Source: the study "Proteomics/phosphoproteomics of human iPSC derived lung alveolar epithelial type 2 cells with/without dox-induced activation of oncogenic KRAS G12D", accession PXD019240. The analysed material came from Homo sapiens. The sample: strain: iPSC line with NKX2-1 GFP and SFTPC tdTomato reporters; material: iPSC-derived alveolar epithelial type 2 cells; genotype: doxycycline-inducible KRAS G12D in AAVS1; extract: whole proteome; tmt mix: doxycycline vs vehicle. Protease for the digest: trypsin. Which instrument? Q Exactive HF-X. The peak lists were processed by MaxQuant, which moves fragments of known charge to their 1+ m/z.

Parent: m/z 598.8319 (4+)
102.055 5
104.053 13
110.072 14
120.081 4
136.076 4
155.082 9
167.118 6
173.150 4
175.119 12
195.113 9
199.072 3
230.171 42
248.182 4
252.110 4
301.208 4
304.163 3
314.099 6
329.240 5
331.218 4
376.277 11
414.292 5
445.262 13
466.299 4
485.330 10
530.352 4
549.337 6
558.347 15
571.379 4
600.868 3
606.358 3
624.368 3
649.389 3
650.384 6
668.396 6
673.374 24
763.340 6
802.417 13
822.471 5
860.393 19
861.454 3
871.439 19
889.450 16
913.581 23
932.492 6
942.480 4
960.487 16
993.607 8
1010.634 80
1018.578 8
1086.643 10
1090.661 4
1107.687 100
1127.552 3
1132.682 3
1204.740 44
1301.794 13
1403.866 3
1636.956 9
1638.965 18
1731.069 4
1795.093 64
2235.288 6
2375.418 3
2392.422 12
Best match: [TMT6plex]-TNIDESAMPPPPPQGVK[TMT6plex]R
Probability correct: 0.99
Next best: none
Mods: a TMT 6/10/11-plex tag on the N-terminus and a TMT 6/10/11-plex tag on K17 | Molecular formula: C99[13C]8H176N26[15N]2O31S | Monoisotopic mass: 2391.2986 Da | Precursor mass error: -0.0 ppm | Intensity explained: 62% | Species: Homo sapiens
Marked peaks:
* 102.055 = imm E
* 104.053 = imm M
* 167.118 = int PP-28
* 175.119 = y1
* 195.113 = int PP
* 230.171 = intact tag
* 331.218 = b1
* 445.262 = b2
* 530.352 = a3
* 558.347 = b3
* 673.374 = b4
* 802.417 = b5
* 861.454 = a6
* 871.439 = b6-18
* 889.450 = b6
* 913.581 = y6
* 932.492 = a7
* 942.480 = b7-18
* 960.487 = b7
* 993.607 = y7-17
* 1010.634 = y7
* 1090.661 = y8-17
* 1107.687 = y8
* 1204.740 = y9
* 1301.794 = y10